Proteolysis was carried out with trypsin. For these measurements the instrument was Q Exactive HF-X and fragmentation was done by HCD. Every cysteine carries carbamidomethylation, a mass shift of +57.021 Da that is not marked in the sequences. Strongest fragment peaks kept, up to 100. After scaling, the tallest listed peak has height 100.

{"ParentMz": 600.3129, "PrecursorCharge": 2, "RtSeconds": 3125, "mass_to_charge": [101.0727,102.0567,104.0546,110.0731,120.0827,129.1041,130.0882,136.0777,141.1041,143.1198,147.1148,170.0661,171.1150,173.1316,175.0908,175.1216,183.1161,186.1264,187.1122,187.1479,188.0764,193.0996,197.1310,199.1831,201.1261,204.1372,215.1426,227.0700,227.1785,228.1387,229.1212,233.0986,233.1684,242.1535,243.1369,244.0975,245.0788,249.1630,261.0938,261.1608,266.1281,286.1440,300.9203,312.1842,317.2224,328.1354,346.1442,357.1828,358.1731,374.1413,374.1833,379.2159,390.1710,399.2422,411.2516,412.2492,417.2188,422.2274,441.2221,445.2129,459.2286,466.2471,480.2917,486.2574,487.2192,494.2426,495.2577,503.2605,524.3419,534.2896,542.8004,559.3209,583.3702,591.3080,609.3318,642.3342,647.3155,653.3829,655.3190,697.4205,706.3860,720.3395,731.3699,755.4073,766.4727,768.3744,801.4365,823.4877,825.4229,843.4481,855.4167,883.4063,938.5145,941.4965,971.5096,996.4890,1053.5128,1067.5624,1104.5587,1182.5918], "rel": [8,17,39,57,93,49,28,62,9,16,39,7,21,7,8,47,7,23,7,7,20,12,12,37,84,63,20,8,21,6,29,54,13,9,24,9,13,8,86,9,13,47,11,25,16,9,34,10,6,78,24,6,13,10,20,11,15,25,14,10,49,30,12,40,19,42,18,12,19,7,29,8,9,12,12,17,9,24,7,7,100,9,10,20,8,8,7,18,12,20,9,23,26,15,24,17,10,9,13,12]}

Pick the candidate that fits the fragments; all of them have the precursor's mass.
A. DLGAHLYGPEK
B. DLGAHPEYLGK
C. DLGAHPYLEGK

DLGAHPEYLGK, candidate B.

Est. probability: 99%
Assignments: 147.1148 y1+, 204.1372 y2+, 317.2224 y3+, 480.2917 y4+, 609.3318 y5+, 706.3860 y6+, 843.4481 y7+, 422.2274 y7++, 971.5096 y9+, 486.2574 y9++, 542.8004 y10++, 229.1212 b2+, 286.1440 b3+, 357.1828 b4+, 494.2426 b5+, 720.3395 b7+, 883.4063 b8+, 996.4890 b9+, 1053.5128 b10+, 129.1041 y1-H2O+, 130.0882 y1-NH3+, 186.1264 y2-H2O+, 187.1122 y2-NH3+, 1067.5624 y10-NH3+, 534.2896 y10-NH3++, 201.1261 a2+, 466.2471 a5+, 855.4167 a8+, 591.3080 precursor-H2O++, 242.1535 int(LGA), 266.1281 int(GAH), 379.2159 int(LGAH), 390.1710 int(PEY), 503.2605 int(PEYL), 102.0567 imm(E), 110.0731 imm(H), 136.0777 imm(Y)